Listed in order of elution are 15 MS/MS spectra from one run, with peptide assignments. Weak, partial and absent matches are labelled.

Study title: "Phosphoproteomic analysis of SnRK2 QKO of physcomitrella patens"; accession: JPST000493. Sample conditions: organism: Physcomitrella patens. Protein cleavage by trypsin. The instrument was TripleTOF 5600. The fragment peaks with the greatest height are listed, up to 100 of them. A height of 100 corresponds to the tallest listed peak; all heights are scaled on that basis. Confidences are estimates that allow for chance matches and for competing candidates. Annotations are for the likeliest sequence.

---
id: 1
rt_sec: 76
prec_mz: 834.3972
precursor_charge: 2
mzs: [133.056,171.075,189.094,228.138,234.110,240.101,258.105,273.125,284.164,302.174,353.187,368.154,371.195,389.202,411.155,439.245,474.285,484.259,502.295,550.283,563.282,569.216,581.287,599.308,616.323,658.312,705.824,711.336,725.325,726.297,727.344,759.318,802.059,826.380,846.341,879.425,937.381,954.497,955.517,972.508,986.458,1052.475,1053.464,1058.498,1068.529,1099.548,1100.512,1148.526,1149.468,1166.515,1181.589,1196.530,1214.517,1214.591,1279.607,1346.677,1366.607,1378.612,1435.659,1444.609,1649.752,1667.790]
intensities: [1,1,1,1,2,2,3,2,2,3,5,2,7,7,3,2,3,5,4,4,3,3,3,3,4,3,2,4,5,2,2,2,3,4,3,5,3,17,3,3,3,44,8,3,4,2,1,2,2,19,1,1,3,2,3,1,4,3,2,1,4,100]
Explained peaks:
1667.790  precursor
1052.475  y9
1166.515  y10
954.497  y9-H3PO4
371.195  b4-H2O
389.202  b4
725.325  y6
1068.529  y10-H3PO4
616.323  b6
1366.607  y12
826.380  y7
502.295  b5
302.174  b3
599.308  b6-NH3
1279.607  y11
284.164  b3-H2O
1148.526  y10-H2O
1149.468  y10-NH3
Putative IDs:
  ISTSINPETSVQS(ph)PK, 0.85
  ISTSINPETS(ph)VQSPK, 0.05
Too few site-determining ions to place the modification firmly.

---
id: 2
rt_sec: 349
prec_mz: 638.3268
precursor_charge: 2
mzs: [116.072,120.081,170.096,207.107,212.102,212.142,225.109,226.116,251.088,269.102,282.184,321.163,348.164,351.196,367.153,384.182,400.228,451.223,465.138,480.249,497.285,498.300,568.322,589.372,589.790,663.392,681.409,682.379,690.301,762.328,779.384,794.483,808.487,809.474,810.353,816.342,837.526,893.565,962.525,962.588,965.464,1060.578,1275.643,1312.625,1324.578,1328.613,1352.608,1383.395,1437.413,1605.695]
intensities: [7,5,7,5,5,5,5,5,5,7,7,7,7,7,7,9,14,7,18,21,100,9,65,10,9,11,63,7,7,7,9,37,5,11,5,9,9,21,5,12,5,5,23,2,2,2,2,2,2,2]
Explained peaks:
497.285  y4
568.322  y5
681.409  y6
794.483  y7
1275.643  precursor
480.249  y4-NH3
893.565  y8
465.138  b4-NH3
400.228  y3
962.588  y9-H3PO4
384.182  b4-H3PO4
779.384  b7
282.184  int(LAP)
762.328  b7-NH3
Putative IDs:
  QSS(ph)VLLAPPQR, 0.80
  QS(ph)SVLLAPPQR, 0.20
Too few site-determining ions to place the modification firmly.

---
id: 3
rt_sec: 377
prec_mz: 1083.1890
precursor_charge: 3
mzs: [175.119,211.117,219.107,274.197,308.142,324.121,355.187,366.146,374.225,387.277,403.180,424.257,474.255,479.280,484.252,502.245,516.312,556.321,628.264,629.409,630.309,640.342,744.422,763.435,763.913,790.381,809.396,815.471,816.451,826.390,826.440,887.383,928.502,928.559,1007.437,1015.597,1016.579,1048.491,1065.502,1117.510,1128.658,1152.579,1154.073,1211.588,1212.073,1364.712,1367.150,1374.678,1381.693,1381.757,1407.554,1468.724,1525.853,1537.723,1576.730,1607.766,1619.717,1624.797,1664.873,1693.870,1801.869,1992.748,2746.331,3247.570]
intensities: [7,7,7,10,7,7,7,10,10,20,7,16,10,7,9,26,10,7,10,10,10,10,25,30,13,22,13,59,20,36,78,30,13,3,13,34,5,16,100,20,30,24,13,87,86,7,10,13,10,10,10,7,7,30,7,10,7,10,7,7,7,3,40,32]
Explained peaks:
1211.588  y22++
826.440  b8
815.471  y7
2746.331  y25
1015.597  y9
3247.570  precursor
1128.658  y10
1537.723  b15-H2O
502.245  b5
744.422  y6
1152.579  b11
387.277  y3
1048.491  y19++
809.396  b8-NH3
474.255  a5
516.312  y4
629.409  y5
1381.693  b13
1624.797  b16-H3PO4
1525.853  y14
1468.724  b14
175.119  y1
403.180  int(VSSE)
556.321  y10-NH3++
928.559  y8
Putative IDs:
  VVSSEPNLPTQTQSSS(ph)PDGQLSIADLELVR, 0.70
  VVSSEPNLPTQTQSS(ph)SPDGQLSIADLELVR, 0.15
Too few site-determining ions to place the modification firmly.

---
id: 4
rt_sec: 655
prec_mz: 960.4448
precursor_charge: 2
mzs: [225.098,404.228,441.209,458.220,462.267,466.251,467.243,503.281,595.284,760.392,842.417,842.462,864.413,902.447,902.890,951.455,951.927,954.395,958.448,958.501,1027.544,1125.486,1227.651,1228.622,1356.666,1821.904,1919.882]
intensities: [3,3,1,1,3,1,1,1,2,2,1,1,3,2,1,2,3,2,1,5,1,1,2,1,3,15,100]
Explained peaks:
1919.882  precursor
958.501  y9
864.413  b8-H3PO4
1356.666  y13-H3PO4
225.098  b2
404.228  y4
951.927  precursor-NH3++
951.455  precursor-H2O++
1227.651  y12-H3PO4
595.284  b5
760.392  y7
1125.486  y10
Putative IDs:
  HSLQESLS(ph)PTQEVSAAR, 0.85

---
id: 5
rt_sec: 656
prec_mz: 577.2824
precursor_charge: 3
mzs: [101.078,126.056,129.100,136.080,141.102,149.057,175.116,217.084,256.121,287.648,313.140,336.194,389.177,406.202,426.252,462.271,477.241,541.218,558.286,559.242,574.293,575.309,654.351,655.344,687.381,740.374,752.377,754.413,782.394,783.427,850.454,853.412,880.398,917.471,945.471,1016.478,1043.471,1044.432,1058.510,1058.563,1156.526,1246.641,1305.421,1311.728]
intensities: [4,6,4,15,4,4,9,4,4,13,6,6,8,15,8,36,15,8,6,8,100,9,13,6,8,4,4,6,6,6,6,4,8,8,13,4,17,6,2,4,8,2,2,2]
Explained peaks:
574.293  y6
1043.471  b8
406.202  y4
477.241  y5
287.648  y6++
654.351  b6-H3PO4
945.471  b8-H3PO4
175.116  y1
687.381  y7
1156.526  b9
389.177  y4-NH3
880.398  b7
850.454  y8
1058.563  b9-H3PO4
Putative IDs:
  LSRIS(ph)DQYLPASGSR, 0.60
  LS(ph)RISDQYLPASGSR, 0.35
Too few site-determining ions to place the modification firmly.

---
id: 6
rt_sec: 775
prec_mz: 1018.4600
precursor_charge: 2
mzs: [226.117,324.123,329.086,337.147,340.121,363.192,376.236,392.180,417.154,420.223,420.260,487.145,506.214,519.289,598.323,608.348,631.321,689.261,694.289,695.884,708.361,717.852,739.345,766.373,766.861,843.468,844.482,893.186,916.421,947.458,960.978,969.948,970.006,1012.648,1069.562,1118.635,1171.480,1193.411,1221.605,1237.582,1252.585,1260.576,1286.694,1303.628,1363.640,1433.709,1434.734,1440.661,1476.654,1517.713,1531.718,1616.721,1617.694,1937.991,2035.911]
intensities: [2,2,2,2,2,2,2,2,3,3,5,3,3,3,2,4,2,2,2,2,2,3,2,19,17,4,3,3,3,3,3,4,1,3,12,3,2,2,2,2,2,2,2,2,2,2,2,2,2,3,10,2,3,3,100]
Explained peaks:
2035.911  precursor
766.373  y14++
1069.562  y10
1531.718  y14
843.468  y8
420.223  y4
519.289  y5
916.421  y17++
363.192  y3
1616.721  b15
Putative IDs:
  FGDANPPTS(ph)PEPQVVGSTR, 0.85
  FGDANPPT(ph)SPEPQVVGSTR, 0.05
Too few site-determining ions to place the modification firmly.

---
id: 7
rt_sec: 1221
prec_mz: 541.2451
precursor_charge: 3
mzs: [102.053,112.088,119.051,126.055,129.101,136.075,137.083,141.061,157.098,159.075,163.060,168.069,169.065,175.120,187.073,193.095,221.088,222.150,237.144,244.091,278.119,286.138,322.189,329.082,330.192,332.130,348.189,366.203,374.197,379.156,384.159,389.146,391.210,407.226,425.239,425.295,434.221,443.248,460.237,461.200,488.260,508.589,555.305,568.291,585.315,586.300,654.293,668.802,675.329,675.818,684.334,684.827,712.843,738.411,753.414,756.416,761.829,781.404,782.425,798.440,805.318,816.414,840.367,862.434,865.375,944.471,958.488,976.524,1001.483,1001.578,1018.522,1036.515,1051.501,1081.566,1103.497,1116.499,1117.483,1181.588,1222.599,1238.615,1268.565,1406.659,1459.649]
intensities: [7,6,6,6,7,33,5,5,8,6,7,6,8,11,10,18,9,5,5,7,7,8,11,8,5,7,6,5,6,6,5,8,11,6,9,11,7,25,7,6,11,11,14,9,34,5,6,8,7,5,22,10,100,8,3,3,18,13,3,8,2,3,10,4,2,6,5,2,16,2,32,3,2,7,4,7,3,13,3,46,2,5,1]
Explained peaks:
712.843  y13-H3PO4++
1238.615  y11-H3PO4
585.315  y5-H3PO4
136.075  Imm-Y
1018.522  y9-H3PO4
684.334  y12-H3PO4++
761.829  y13++
1181.588  y10-H3PO4
322.189  y2
175.120  y1
391.210  y3-H3PO4
508.589  precursor-H3PO4+++
488.260  y4-H3PO4
187.073  int(GE)
798.440  y7-H3PO4
286.138  b3
157.098  b2
668.802  y11++
129.101  a2
675.329  b13-H3PO4++
1116.499  y9
112.088  Imm-R-NH3
384.159  int(YGY)
Putative IDs:
  VGEGYGYGRPPS(ph)FR, 0.95

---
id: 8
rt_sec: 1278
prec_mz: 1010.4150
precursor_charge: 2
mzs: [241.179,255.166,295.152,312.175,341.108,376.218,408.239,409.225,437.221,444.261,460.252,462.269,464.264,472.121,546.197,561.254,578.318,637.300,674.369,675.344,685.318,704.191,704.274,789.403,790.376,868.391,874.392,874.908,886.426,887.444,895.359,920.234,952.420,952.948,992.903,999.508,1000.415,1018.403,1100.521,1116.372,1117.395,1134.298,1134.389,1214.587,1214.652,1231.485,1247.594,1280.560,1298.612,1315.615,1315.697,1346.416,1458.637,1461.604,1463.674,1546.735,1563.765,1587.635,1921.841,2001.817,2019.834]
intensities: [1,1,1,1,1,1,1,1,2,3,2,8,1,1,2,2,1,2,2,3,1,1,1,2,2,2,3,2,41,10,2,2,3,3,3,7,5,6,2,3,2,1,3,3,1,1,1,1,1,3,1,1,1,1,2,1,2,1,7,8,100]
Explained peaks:
886.426  y7
999.508  y8
1116.372  b10-H2O
1214.587  y10
874.392  y15-H3PO4++
1134.389  b10
1315.615  y11
561.254  y4
1117.395  b10-NH3
1298.612  y11-NH3
1587.635  b14
Putative IDs:
  SSSDT(ph)M(ox)TNTLPDLQEER, 0.30
  SSS(ph)DTM(ox)TNTLPDLQEER, 0.30
  S(ph)SSDTM(ox)TNTLPDLQEER, 0.15
  SS(ph)SDTM(ox)TNTLPDLQEER, 0.05
Too few site-determining ions to place the modification firmly.

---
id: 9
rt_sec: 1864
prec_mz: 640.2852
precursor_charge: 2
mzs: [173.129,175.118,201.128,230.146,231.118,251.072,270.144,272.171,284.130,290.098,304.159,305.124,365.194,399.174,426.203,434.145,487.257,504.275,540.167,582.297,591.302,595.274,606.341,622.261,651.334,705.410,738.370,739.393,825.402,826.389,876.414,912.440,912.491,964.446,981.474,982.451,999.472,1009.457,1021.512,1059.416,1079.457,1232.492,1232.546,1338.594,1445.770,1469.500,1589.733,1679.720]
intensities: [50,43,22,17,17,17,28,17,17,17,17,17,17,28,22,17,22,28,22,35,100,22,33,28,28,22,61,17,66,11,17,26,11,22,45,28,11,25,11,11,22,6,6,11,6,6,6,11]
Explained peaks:
591.302  precursor-H3PO4++
825.402  y7
738.370  y6
981.474  y9-H2O
175.118  y1
504.275  y4
270.144  b3-H3PO4
651.334  y5
982.451  y9-NH3
912.440  y8
487.257  y4-NH3
304.159  y2
999.472  y9
Putative IDs:
  S(ph)LSSSSFSIER, 0.75
  SLS(ph)SSSFSIER, 0.15
Too few site-determining ions to place the modification firmly.

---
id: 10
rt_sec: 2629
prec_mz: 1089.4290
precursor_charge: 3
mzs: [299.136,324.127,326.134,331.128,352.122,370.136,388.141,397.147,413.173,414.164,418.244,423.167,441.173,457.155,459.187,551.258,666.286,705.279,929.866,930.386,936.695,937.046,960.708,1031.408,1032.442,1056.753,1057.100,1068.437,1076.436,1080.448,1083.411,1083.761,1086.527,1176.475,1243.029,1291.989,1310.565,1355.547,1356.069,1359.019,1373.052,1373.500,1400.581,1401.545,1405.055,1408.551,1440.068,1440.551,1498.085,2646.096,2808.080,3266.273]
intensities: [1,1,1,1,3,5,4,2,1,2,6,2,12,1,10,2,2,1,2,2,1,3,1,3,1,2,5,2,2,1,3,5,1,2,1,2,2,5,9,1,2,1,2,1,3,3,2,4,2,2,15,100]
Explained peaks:
3266.273  precursor
2808.080  y23
441.173  b6-H2O
459.187  b6
1355.547  y23-H3PO4++
1083.761  precursor-NH3+++
370.136  b5-H2O
388.141  b5
1083.411  precursor-H2O+++
1031.408  y8
1408.551  y11
666.286  y5
1176.475  y19++
1291.989  b24-H2O++
1310.565  y11-H3PO4
551.258  y4
1056.753  precursor-H3PO4+++
1440.068  y24++
929.866  b18++
1076.436  y17++
457.155  int(PEDD)
1373.500  b14
Putative IDs:
  GGGTDAPEDDAEEEEEARPS(ph)ISYDDM(ox)WAK, 0.75
  GGGTDAPEDDAEEEEEARPSIS(ph)YDDM(ox)WAK, 0.10
Too few site-determining ions to place the modification firmly.

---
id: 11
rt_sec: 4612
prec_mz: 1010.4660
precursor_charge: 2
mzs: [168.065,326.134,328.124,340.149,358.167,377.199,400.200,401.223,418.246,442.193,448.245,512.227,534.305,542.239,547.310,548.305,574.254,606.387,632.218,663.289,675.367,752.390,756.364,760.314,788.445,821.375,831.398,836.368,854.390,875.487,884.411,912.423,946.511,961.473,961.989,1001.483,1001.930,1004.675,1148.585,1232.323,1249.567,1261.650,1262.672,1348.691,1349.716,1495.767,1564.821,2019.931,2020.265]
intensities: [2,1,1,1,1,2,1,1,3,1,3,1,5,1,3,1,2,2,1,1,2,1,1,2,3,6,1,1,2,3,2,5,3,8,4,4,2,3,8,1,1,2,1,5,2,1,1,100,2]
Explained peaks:
2019.931  precursor
961.473  precursor-H3PO4++
1148.585  y11
1348.691  y13
946.511  y9
547.310  y5
875.487  y8
448.245  y4
788.445  y7
1261.650  y12
377.199  y3
574.254  b6-H3PO4
675.367  y6
358.167  b4
1495.767  y14
Putative IDs:
  VGSNS(ph)FSLSDASLQVAETK, 0.85
  VGS(ph)NSFSLSDASLQVAETK, 0.10
Too few site-determining ions to place the modification firmly.

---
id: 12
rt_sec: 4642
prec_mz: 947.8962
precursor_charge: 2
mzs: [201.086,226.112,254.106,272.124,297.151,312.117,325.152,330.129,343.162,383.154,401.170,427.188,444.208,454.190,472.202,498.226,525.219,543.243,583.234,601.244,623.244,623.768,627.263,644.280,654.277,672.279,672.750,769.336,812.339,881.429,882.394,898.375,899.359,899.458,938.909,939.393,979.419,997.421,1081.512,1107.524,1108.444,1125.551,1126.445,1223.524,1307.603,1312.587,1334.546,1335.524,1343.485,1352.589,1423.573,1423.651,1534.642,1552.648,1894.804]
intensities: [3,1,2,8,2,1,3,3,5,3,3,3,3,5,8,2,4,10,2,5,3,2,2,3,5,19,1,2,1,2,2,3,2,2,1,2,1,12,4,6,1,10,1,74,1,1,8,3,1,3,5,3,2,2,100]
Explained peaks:
1223.524  y11
672.279  b7
997.421  y9
543.243  b6
1125.551  y11-H3PO4
272.124  b3
472.202  b5
1334.546  y12-H2O
343.162  b4
1423.573  y13
654.277  b7-H2O
454.190  b5-H2O
330.129  int(EAE)
325.152  b4-H2O
444.208  a5
1352.589  y12
1335.524  y12-NH3
898.375  b9
201.086  b2
1552.648  y14
1534.642  y14-H2O
939.393  precursor-NH3++
899.458  y9-H3PO4
769.336  b8
979.419  y9-H2O
312.117  int(EAE-H2O)
812.339  y15++
938.909  precursor-H2O++
1108.444  y10-H2O
1126.445  y10
Putative IDs:
  EAAAEAEPEPTTDATS(ph)PK, 0.70
  EAAAEAEPEPTTDAT(ph)SPK, 0.10
Too few site-determining ions to place the modification firmly.

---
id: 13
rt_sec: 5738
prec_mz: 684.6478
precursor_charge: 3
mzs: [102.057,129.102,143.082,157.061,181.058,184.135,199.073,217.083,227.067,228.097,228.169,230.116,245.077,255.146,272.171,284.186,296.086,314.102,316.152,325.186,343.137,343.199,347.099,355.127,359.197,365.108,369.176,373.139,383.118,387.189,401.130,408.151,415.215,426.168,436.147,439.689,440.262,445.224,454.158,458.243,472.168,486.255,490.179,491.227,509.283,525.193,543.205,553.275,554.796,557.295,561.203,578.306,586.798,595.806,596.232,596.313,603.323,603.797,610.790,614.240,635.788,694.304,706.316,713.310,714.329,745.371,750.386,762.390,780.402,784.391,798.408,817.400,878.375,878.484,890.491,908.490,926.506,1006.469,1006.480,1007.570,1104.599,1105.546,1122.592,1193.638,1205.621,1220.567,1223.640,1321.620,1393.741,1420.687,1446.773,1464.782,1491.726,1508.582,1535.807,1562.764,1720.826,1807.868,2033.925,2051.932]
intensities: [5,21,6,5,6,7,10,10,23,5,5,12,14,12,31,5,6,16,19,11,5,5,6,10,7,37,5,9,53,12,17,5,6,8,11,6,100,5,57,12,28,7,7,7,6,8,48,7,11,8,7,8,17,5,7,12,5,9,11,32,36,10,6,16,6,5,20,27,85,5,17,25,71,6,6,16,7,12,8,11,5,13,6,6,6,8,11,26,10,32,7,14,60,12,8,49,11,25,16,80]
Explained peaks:
440.262  y4
780.402  y8-H3PO4
2051.932  precursor
878.375  y8
1491.726  y14
1562.764  y15
543.205  b6-H2O
614.240  b7-H2O
1420.687  y13
272.171  y2
472.168  b5-H2O
1321.620  y12
1807.868  y18
817.400  y16++
227.067  b2-H2O
316.152  int(VTD)
401.130  b4-H2O
908.490  y9-H3PO4
713.310  b8-H2O
314.102  b3-H2O
1464.782  y15-H3PO4
245.077  b2
1105.546  y10
255.146  y2-NH3
387.189  int(AVTD)
230.116  int(SAA)
596.313  y6-H3PO4
1006.469  y9
1007.570  y10-H3PO4
1223.640  y12-H3PO4
610.790  y11++
1720.826  y17
1393.741  y14-H3PO4
217.083  a2
694.304  y6
1220.567  y11
1535.807  y16-H3PO4
553.275  y10++
490.179  b5
1122.592  y11-H3PO4
439.689  y8++
143.082  int(AA)
714.329  b15-H2O++
509.283  y5-H3PO4
102.057  a1
343.199  int(DVK)
Putative IDs:
  EDSSAAAVTDVKPSSS(ph)PAPR, 0.70
  EDSSAAAVTDVKPSS(ph)SPAPR, 0.25
Too few site-determining ions to place the modification firmly.

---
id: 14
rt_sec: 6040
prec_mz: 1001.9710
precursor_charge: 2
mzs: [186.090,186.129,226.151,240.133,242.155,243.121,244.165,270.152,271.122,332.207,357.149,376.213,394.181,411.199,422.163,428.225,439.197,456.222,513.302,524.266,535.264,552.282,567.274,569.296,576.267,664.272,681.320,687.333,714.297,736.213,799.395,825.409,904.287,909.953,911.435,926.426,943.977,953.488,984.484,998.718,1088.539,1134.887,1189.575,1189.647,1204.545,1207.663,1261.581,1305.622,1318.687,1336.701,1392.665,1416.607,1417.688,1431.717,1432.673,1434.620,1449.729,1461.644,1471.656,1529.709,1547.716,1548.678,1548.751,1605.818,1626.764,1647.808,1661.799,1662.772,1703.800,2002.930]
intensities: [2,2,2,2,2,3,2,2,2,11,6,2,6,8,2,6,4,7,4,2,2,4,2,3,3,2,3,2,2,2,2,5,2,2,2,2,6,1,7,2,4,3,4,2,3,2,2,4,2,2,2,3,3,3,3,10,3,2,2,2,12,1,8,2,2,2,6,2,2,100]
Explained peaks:
2002.930  precursor
1547.716  y13
1434.620  y12
456.222  b5
357.149  b4
428.225  a5
1661.799  b16-H3PO4
825.409  y7
513.302  y5-H3PO4
1305.622  y11
439.197  b5-NH3
552.282  b6-NH3
1204.545  y10
569.296  b6
1416.607  y12-H2O
1449.729  y13-H3PO4
681.320  b7-NH3
244.165  y2
799.395  b8
1261.581  b12-H2O
1392.665  b13
1703.800  y15
186.090  b2
1529.709  y13-H2O
1605.818  y15-H3PO4
Putative IDs:
  NANGVIETTYDTLSS(ph)LPK, 0.60
  NANGVIETTYDTLS(ph)SLPK, 0.35
Too few site-determining ions to place the modification firmly.

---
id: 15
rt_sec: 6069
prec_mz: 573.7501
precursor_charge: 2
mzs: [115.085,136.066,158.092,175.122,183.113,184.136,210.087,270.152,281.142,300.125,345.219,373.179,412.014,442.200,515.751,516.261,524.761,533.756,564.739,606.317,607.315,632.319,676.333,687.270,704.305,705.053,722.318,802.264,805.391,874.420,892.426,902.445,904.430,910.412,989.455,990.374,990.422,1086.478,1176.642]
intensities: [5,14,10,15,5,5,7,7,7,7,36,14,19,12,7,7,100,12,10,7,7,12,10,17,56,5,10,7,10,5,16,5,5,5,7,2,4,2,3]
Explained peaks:
524.761  precursor-H3PO4++
704.305  b6-H3PO4
345.219  y3
892.426  y8-H3PO4
175.122  y1
373.179  b3
442.200  b4-H3PO4
564.739  precursor-H2O++
676.333  y6-H3PO4
158.092  y1-NH3
805.391  y7-H3PO4
607.315  y5
802.264  b6
990.374  y8
Putative IDs:
  RSES(ph)FDLGR, 0.98